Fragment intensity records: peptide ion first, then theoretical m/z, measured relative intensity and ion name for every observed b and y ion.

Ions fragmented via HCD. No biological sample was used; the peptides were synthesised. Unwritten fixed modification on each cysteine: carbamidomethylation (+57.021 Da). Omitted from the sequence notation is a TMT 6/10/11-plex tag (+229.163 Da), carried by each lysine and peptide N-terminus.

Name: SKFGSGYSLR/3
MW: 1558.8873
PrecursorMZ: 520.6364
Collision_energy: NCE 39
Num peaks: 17
175.119 100 y_1
288.203 6 y_2
317.202 11 b_1
337.734 13 b_2 2+
375.235 5 y_3
411.268 9 b_3 2+
439.779 11 b_4 2+
483.295 10 b_5 2+
511.805 75 b_6 2+
593.337 73 b_7 2+
595.320 10 y_5
622.353 20 y_9 2+
636.853 92 b_8 2+
682.352 8 y_6
693.395 33 b_9 2+
739.373 21 y_7
886.442 17 y_8

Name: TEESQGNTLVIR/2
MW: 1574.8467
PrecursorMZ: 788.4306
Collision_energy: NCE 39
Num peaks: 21
175.119 100 y_1
288.203 17 y_2
331.218 29 b_1
387.271 10 y_3
460.260 32 b_2
500.355 9 y_4
589.303 32 b_3
601.403 6 y_5
676.335 17 b_4
715.446 3 y_6
772.468 10 y_7
804.394 16 b_5
861.415 14 b_6
900.526 5 y_8
975.458 13 b_7
987.558 16 y_9
1076.506 15 b_8
1116.601 11 y_10
1189.590 8 b_9
1245.643 8 y_11
1288.658 4 b_10

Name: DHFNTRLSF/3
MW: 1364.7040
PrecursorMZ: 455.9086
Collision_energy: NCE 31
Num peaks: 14
166.086 19 y_1
241.632 19 b_2 2+
253.118 6 y_2
315.166 4 b_3 2+
345.197 42 b_1
372.187 11 b_4 2+
482.256 100 b_2
500.762 10 b_6 2+
522.303 5 y_4
600.820 10 b_8 2+
623.351 30 y_5
629.324 4 b_3
737.394 78 y_6
884.462 22 y_7

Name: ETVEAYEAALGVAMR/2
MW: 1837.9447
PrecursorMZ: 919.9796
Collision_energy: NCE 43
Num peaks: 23
175.119 76 y_1
306.159 14 y_2
359.213 88 b_1
377.197 16 y_3
460.260 77 b_2
476.265 6 y_4
533.286 25 y_5
559.329 40 b_3
646.370 13 y_6
688.371 79 b_4
717.408 8 y_7
759.409 100 b_5
788.445 57 y_8
917.487 17 y_9
922.472 38 b_6
1051.515 34 b_7
1080.551 17 y_10
1122.552 25 b_8
1151.588 34 y_11
1193.589 17 b_9
1280.630 23 y_12
1379.699 11 y_13
1480.746 19 y_14

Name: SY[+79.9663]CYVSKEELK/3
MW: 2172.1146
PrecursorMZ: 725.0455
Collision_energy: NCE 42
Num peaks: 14
317.202 33 b_1
376.276 100 y_1
489.360 39 y_2
552.855 11 y_5 2+
560.232 14 b_2
596.371 17 y_6 2+
618.402 31 y_3
720.263 20 b_3
747.445 22 y_4
778.367 8 b_8 2+
807.452 7 y_9 2+
842.888 9 b_9 2+
883.326 20 b_4
982.394 16 b_5

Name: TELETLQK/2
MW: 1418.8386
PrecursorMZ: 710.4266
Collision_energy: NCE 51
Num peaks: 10
331.218 46 b_1
376.276 24 y_1
460.260 100 b_2
504.334 10 y_2
573.345 33 b_3
617.418 4 y_3
702.387 41 b_4
718.466 3 y_4
803.435 10 b_5
916.519 2 b_6

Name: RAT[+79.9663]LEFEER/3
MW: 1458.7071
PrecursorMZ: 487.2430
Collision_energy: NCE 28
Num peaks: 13
175.119 59 y_1
193.639 6 b_1 2+
229.158 11 b_2 2+
304.162 100 y_2
319.665 51 b_3 2+
433.204 13 y_3
440.728 63 b_5 2+
514.262 21 b_6 2+
578.784 74 b_7 2+
580.273 57 y_4
643.305 31 b_8 2+
709.315 29 y_5
822.399 49 y_6

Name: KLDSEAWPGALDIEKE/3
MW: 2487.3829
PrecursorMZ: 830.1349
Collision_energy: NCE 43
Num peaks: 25
148.060 1 y_1
294.218 6 b_1 2+
350.760 3 b_2 2+
408.273 62 b_3 2+
451.789 16 b_4 2+
505.318 37 y_2
516.310 100 b_5 2+
551.829 38 b_6 2+
587.428 18 b_1
634.361 27 y_3
644.869 6 b_7 2+
700.512 4 b_2
721.906 2 b_9 2+
747.445 25 y_4
757.424 1 b_10 2+
815.539 20 b_3
862.472 16 y_5
902.571 5 b_4
975.556 7 y_6
1031.614 26 b_5
1046.593 4 y_7
1102.651 14 b_6
1103.615 15 y_8
1200.667 9 y_9
1288.730 1 b_7

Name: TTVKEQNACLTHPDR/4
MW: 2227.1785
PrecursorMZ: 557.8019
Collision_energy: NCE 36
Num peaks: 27
175.119 64 y_1
194.103 2 y_3 2+
262.632 20 y_4 2+
290.146 4 y_2
313.156 9 y_5 2+
331.218 5 b_1
369.698 3 y_6 2+
387.199 100 y_3
432.266 11 b_2
444.800 61 b_4 2+
449.714 5 y_7 2+
485.232 3 y_8 2+
509.321 50 b_5 2+
524.258 48 y_4
573.350 57 b_6 2+
614.670 3 b_12 3+
625.305 68 y_5
630.372 90 b_7 2+
665.890 76 b_8 2+
685.363 10 b_14 3+
738.389 38 y_6
745.906 57 b_9 2+
802.448 19 b_10 2+
852.971 18 b_11 2+
898.420 31 y_7
969.457 9 y_8
1083.500 4 y_9

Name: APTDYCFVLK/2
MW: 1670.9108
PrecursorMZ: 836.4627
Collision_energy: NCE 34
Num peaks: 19
301.207 100 b_1
376.276 55 y_1
398.260 3 b_2
489.360 46 y_2
499.308 4 b_3
588.428 21 y_3
614.335 68 b_4
686.363 12 y_9 2+
735.497 17 y_4
777.398 8 b_5
895.527 14 y_5
937.429 10 b_6
1058.591 30 y_6
1084.497 9 b_7
1173.618 3 y_7
1183.566 10 b_8
1274.665 2 y_8
1296.650 7 b_9
1371.718 27 y_9

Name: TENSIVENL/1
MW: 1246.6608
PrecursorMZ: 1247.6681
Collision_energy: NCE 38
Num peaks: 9
246.145 1 y_2
331.218 21 b_1
460.260 31 b_2
574.303 45 b_3
661.335 100 b_4
774.419 49 b_5
873.488 22 b_6
1002.531 11 b_7
1116.573 3 b_8

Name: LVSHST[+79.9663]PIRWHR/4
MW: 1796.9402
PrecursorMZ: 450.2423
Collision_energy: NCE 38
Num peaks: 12
175.119 76 y_1
312.178 8 y_2
327.683 4 y_4 2+
333.710 20 b_4 2+
343.254 74 b_1
377.226 10 b_5 2+
384.225 4 y_5 2+
423.872 3 y_9 3+
432.751 80 y_6 2+
442.323 66 b_2
498.257 15 y_3
529.355 100 b_3

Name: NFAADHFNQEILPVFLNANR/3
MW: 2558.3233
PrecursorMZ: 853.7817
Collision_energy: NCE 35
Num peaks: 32
175.119 8 y_1
289.162 2 y_2
360.199 4 y_3
443.224 55 b_6 2+
465.761 2 y_8 2+
474.242 5 y_4
491.282 9 b_2
516.759 16 b_7 2+
562.319 11 b_3
573.780 39 b_8 2+
587.326 5 y_5
633.356 12 b_4
637.809 30 b_9 2+
702.331 46 b_10 2+
734.394 14 y_6
748.383 100 b_5
758.873 11 b_11 2+
815.415 1 b_12 2+
833.463 7 y_7
885.442 23 b_6
930.516 100 y_8
1032.510 7 b_7
1043.600 35 y_9
1146.553 4 b_8
1156.684 23 y_10
1285.726 16 y_11
1403.654 2 b_10
1413.785 8 y_12
1516.738 1 b_11
1527.828 13 y_13
1629.822 1 b_12
1674.896 3 y_14

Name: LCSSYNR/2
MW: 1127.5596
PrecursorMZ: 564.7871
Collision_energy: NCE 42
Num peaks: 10
175.119 100 y_1
289.162 11 y_2
343.254 27 b_1
503.285 22 b_2
590.317 22 b_3
626.289 13 y_5
677.349 40 b_4
786.320 27 y_6
840.412 14 b_5
954.455 17 b_6